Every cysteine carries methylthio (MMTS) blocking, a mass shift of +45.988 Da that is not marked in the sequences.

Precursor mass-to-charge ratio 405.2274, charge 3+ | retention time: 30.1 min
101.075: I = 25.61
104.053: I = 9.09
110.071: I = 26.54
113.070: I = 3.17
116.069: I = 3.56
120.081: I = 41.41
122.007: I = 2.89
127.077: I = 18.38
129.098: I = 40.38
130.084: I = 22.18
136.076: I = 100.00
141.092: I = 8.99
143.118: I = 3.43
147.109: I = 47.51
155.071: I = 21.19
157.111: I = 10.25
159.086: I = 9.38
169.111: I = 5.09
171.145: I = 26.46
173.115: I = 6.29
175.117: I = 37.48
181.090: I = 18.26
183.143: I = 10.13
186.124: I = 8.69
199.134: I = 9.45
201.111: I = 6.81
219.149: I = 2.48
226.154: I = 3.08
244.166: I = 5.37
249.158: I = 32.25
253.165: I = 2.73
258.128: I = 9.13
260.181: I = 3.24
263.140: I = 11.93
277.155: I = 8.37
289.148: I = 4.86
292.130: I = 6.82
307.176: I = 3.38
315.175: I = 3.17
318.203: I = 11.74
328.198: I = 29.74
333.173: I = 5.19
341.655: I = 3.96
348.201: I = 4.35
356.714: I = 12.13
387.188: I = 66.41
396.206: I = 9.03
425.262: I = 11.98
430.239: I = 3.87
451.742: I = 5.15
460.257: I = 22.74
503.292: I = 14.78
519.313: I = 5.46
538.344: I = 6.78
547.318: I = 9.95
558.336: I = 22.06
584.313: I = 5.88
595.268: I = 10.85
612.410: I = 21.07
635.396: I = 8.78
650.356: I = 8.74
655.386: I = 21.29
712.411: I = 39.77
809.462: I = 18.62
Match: LYQPGPGTRPK, 99%
Chemical formula: C55H88N16O15; Error: -0.9 ppm; Bond coverage: 6 of 10; Organism: Gallus gallus; Order taken from the database: L1-Y2, G7-R9, P10-K11
Assigned peaks: 244.166 = y2, 558.336 = y5, 655.386 = y6, 328.198 = y6^2+, 712.411 = y7, 809.462 = y8, 277.155 = b2, 130.084 = y1-NH3, 226.154 = y2-H2O, 460.257 = y9-H2O^2+, 249.158 = a2, 315.175 = internal GTR, 136.076 = Imm-Y

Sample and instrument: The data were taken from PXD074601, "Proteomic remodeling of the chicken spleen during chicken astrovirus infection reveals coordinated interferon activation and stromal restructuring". The sample was obtained from Gallus gallus. The sample: strain: specific-pathogen-free White Leghorn; material: spleen; time: 4 days post-infection. The proteins were cleaved with trypsin. The peptides were measured on Q Exactive.